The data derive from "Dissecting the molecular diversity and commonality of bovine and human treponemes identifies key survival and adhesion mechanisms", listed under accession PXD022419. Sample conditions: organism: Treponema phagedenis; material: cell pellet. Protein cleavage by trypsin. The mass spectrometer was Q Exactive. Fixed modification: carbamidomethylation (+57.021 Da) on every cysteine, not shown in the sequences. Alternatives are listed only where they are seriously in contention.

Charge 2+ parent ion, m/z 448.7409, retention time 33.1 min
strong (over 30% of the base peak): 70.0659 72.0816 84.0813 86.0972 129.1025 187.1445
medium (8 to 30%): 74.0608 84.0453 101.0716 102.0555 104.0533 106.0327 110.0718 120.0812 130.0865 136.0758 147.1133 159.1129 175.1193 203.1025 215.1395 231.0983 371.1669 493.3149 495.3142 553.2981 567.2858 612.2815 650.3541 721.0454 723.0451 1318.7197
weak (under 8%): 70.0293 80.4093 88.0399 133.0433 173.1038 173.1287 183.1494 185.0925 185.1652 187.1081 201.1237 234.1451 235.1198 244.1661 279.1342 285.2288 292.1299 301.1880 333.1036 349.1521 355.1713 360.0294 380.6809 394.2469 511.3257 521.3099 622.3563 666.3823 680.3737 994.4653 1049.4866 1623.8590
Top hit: TEITGFTK
Confidence: highly likely
Formula: C40H65N9O14
Intensity explained: 38%
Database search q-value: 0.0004
Observed mass: 895.467 Da
Peak labels:
- 74.0608: a1
- 84.0453: E-H2O immonium
- 84.0813: K-NH3 immonium
- 86.0972: L/I immonium
- 102.0555: E immonium
- 120.0812: F immonium
- 129.1025: y1-H2O
- 130.0865: y1-NH3
- 147.1133: y1
- 203.1025: a2
- 231.0983: b2
- 553.2981: y5
- 666.3823: y6